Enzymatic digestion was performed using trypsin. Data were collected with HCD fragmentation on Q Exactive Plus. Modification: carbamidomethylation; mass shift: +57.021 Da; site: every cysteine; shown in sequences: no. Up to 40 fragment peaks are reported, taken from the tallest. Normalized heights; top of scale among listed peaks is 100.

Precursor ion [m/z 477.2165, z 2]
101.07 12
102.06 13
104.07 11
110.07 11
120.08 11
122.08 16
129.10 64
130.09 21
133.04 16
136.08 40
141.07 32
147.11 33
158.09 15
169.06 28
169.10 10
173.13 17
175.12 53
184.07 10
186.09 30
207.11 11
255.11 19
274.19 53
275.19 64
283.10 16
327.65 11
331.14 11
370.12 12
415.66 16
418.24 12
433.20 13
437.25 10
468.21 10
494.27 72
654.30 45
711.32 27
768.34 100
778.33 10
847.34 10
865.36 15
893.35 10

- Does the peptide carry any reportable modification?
  No.

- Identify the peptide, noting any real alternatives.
  ANGGCGYVR
Estimated confidence: 99%

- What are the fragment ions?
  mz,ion
133.04,immonium C(cam)
136.08,immonium Y
158.09,a2
169.06,b2-17
175.12,y1
186.09,b2
274.19,y2
283.10,b4-17
327.65,y5^2
437.25,y3
468.21,precursor-18^2
494.27,y4
654.30,y5
711.32,y6
768.34,y7
865.36,y8-17

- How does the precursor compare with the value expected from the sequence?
  Calc. m/z 477.2165, error -0.1 ppm.

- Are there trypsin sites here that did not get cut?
  None present.